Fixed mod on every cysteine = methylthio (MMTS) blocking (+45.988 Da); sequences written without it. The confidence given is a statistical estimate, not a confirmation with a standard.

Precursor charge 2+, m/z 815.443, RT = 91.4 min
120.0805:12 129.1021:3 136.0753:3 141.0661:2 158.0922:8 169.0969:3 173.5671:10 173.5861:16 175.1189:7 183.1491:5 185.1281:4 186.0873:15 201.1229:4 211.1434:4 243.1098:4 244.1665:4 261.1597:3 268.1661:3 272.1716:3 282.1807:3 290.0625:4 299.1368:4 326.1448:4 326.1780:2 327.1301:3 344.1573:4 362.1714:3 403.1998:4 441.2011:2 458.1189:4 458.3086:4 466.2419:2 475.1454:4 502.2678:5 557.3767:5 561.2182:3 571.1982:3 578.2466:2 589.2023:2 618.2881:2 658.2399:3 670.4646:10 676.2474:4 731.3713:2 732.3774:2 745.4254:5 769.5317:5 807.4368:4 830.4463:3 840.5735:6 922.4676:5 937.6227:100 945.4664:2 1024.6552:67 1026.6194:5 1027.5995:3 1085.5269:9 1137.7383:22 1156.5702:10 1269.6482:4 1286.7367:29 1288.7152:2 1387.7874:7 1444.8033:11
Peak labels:
| m/z | ion |
|---|---|
| 175.1189 | y1 |
| 458.3086 | y4 |
| 557.3767 | y5 |
| 670.4646 | y6 |
| 769.5317 | y7 |
| 840.5735 | y8 |
| 937.6227 | y9 |
| 1024.6552 | y10 |
| 1137.7383 | y11 |
| 1286.7367 | y12 |
| 1387.7874 | y13 |
| 1444.8033 | y14 |
| 186.0873 | b2 |
| 243.1098 | b3 |
| 344.1573 | b4 |
| 326.1448 | b4-H2O |
| 327.1301 | b4-NH3 |
| 475.1454 | b5-H2O |
| 676.2474 | b7-NH3 |
| 158.0922 | a2 |
| 169.0969 | int PA |
| 201.1229 | int LS |
| 268.1661 | int PAV |
Plausible peptides:
  NAGTCLSPAVIVGLLR	almost certain, 99%
Matched intensity: 65%
Backbone bonds with an ion: 12 of 15
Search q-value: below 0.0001
Source protein: D-3-phosphoglycerate dehydrogenase (Phgdh, Q61753)
Location: 365-380
Taxon: Mus musculus
Precursor neutral mass: 1628.871 Da

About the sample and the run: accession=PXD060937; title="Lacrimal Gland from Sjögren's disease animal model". The sample comes from Mus musculus. The study compares the lacrimal gland proteome of a mouse model of Sjögren's disease and aqueous-deficient dry eye with wild-type control mice. Lacrimal glands from 38-week-old male NOD-derived NOR/LtJ mice and age- and sex-matched BALB/c controls were analysed by label-free quantitative proteomics. Cleavage enzyme: trypsin. MS instrument: Orbitrap Fusion ETD | fragmentation: HCD.